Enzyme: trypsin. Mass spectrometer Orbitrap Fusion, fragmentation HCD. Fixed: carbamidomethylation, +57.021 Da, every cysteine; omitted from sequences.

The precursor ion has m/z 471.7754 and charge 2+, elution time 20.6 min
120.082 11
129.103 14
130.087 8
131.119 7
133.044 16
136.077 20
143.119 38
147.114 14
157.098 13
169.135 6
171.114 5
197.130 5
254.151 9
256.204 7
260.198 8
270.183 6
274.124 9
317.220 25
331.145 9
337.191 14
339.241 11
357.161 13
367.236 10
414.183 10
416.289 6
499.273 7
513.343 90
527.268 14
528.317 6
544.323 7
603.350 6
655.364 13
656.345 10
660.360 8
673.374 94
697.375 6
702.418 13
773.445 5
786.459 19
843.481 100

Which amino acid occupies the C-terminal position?
It is lysine (K).

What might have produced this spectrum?
1) VGICPVGIK [99%]

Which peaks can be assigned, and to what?
y1 at 147.114, y2 at 260.198, y3 at 317.220, y4 at 416.289, y5 at 513.343, y6 at 673.374, y6++ at 337.191, y7 at 786.459, y8 at 843.481, b2 at 157.098, b3 at 270.183, b5 at 527.268, y1-NH3 at 130.087, y6-NH3 at 656.345, a2 at 129.103, a5 at 499.273, int(GI-CO) at 143.119, int(PV-CO) at 169.135, int(GI) at 171.114, int(PV) at 197.130, int(PVG) at 254.151, int(IC) at 274.124, int(GIC) at 331.145, int(CPV) at 357.161, int(PVGI) at 367.236, int(CPVG) at 414.183, imm(C(cam)) at 133.044